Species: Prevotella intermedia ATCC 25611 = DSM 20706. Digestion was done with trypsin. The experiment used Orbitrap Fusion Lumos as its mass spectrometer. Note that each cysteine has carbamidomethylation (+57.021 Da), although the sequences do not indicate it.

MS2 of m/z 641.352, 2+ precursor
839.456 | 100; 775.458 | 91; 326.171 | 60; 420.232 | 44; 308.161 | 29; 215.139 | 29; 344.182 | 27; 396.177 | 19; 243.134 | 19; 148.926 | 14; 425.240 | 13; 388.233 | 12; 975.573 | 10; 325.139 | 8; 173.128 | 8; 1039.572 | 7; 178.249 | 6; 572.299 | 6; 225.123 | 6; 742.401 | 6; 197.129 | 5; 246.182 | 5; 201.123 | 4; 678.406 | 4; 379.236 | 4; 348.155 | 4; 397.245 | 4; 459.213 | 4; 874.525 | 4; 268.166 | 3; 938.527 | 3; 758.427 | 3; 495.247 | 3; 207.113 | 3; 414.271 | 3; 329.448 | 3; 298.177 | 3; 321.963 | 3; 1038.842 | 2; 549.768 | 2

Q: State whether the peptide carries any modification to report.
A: Yes, it bears oxidation on M10.

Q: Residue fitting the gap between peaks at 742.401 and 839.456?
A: For a gap of 97.055, the match is proline (P), with residue mass 97.053.

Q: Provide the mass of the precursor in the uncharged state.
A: The m/z less the proton mass (1.00728), all multiplied by 2, is 1280.689 Da.

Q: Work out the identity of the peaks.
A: internal TV-CO at 173.128, internal VP at 197.129, internal TV at 201.123, a2 at 215.139, b2-H2O at 225.123, b2 at 243.134, internal PGI at 268.166, internal TVP at 298.177, b3-H2O at 326.171, b3 at 344.182, y7-CH4SO++ at 388.233, y7++ at 420.232, b4-H2O at 425.240, y3 at 459.213, y4 at 572.299, y6-CH4SO at 678.406, y6 at 742.401, y7-CH4SO at 775.458, y7 at 839.456, y8-CH4SO at 874.525, y8 at 938.527, y9-CH4SO at 975.573, y9 at 1039.572

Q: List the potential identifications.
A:
  EITVPGILHM[+15.9949]R, 0.99

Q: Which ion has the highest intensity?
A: For m/z 839.456, the assignment is y7: the last 7 residues (PGILHMR), charge 1+.